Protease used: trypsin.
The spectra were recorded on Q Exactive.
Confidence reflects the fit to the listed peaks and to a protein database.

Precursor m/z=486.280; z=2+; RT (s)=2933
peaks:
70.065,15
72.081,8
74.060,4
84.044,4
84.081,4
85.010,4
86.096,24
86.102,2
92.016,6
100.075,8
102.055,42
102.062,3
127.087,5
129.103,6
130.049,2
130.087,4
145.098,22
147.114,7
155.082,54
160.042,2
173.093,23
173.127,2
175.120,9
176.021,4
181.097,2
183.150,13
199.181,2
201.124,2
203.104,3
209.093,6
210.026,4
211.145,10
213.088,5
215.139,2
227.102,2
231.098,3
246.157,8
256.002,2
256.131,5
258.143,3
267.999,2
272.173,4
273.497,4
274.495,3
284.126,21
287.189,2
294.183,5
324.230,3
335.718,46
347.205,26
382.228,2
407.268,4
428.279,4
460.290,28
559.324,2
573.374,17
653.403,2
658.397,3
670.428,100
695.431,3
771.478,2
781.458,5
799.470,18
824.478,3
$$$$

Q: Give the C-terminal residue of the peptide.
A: R, that is, arginine.

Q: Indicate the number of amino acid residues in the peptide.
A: 9 residues in total.

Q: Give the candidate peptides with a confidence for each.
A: {"ATEPLLTAR": 0.99}

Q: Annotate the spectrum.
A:
70.065 immonium P
74.060 immonium T
84.044 immonium E-H2O
86.096 immonium L/I
102.055 immonium E
145.098 a2+
155.082 b2-H2O+
173.093 b2+
175.120 y1+
183.150 int. PL-CO
203.104 int. TE-CO
209.093 int. EP-H2O
211.145 int. PL
213.088 int. TE-H2O
215.139 int. LT
227.102 int. EP
231.098 int. TE
246.157 y2+
284.126 b3-H2O+
287.189 y5++
324.230 int. PLL
335.718 y6++
347.205 y3+
460.290 y4+
573.374 y5+
653.403 y6-NH3+
670.428 y6+
781.458 y7-H2O+
799.470 y7+

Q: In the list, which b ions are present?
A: b2.

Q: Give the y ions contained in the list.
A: y1, y2, y3, y4, y5, y6 and y7.

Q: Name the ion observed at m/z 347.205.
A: That's y3+ at m/z 347.205, in other words the last 3 residues (TAR), charge 1+.